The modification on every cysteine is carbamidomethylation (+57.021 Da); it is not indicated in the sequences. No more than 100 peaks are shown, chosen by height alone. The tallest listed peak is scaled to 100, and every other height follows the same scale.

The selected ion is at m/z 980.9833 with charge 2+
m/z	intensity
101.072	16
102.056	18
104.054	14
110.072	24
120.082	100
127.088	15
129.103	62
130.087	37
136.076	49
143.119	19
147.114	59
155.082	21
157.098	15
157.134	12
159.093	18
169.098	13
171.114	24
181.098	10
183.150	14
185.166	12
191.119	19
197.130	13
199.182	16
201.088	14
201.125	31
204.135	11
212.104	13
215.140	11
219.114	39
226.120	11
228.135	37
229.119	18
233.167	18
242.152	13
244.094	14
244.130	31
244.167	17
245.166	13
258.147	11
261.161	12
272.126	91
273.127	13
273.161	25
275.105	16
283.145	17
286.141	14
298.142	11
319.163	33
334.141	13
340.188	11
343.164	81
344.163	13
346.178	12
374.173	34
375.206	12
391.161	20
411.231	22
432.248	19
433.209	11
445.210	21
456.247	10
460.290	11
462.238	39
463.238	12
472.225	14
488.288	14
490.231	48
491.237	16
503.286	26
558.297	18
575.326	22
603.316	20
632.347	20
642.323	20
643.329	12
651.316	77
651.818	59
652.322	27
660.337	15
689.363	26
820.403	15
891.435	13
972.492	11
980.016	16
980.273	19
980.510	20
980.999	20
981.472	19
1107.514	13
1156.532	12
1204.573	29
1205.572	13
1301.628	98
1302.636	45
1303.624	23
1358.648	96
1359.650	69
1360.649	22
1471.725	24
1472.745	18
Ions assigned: y(1) +K 147.114 | y(3) +GD 319.163 | y(4) +L 432.248 | y(5) +A 503.286 | y(6) +W 689.363 | y(7) +M 820.403 | y(8) +A 891.435 | y(10) +SE 1107.514 | y(11) +P 1204.573 | y(12) +P 1301.628 | y(12)^2+ 651.316 | y(13) +G 1358.648 | y(14) +L 1471.725 | b(3) +N[Deamidated]GV 272.126 | b(4) +A 343.164 | b(5) +F 490.231 | b(6) +L 603.316 | b(7) +G 660.337 | y(1)-H2O 129.103 | y(1)-NH3 130.087 | b(5)-H2O 472.225 | b(7)-H2O 642.323 | a(3) 244.130 | a(5) 462.238 | a(7) 632.347 | int. GP-CO 127.088 | int. VA-CO 143.119 | int. GP 155.082 | int. GV 157.098 | int. VA 171.114 | int. AF-CO 191.119 | int. EA 201.088 | int. AF 219.114 | int. GVA 228.135 | int. FL-CO 233.167 | int. ALG 242.152 | int. FL 261.161 | int. LGD 286.141 | int. GVAF 375.206 | immonium E 102.056 | immonium M 104.054 | immonium F 120.082 | immonium W 159.093 | b(3) isotope 273.127 | a(5) isotope 463.238 | b(5) isotope 491.237 | b(7)-H2O isotope 643.329 | y(12)^2+ isotope 651.818 | y(12)^2+ 2nd isotope 652.322 | y(11) isotope 1205.572 | y(12) isotope 1302.636 | y(13) isotope 1359.650 | y(13) 2nd isotope 1360.649
Assignment: N[Deamidated]GVAFLGPPSEAMWALGDK (99%)
PTMs: deamidation on N1
Elemental formula: C89H133N21O27S
Calculated monoisotopic mass: 1959.9400 Da
Mass error: +6.1 ppm
From protein: Acetyl-CoA carboxylase 2 (ACACB, O00763)
Location: 367-385
Residues whose order the peaks leave open: N1-V3, S10-E11, G17-D18

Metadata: Sampled organism(s): Homo sapiens. Conditions of this sample: method: Q Exactive, LC-MS/MS. Protease for the digest: trypsin. Frag. method: HCD.